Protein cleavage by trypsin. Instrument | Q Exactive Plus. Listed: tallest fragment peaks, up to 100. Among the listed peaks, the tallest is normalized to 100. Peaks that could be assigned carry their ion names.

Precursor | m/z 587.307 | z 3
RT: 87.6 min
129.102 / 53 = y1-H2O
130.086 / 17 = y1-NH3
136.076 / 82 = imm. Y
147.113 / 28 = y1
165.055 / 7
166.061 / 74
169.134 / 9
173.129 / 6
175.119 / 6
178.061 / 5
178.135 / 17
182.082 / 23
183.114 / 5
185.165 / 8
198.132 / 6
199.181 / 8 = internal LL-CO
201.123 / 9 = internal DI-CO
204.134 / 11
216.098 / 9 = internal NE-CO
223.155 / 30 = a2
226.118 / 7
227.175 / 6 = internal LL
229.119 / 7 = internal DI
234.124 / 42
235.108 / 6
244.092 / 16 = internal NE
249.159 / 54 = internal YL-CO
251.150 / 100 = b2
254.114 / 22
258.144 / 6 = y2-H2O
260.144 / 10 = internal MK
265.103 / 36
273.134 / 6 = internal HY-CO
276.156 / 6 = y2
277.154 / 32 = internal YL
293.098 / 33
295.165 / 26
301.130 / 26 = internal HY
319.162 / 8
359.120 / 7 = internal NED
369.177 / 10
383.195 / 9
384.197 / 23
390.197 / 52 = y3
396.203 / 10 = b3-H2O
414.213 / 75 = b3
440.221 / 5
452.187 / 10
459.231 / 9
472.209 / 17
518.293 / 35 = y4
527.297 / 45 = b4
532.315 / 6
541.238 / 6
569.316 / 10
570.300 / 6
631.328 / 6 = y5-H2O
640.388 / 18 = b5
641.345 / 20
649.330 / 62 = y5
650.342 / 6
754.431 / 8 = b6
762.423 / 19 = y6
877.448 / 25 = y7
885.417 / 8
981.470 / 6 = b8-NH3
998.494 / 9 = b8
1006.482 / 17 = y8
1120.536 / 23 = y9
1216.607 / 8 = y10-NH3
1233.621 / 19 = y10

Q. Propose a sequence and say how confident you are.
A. IHYLLNEDIMKNEK
Conf.: 0.99

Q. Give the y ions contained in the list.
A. y1, y2, y3, y4, y5, y6, y7, y8, y9 and y10.

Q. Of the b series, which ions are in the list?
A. b2, b3, b4, b5, b6 and b8.

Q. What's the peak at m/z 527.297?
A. m/z 527.297 = b4; the first 4 residues (IHYL), charge 1+.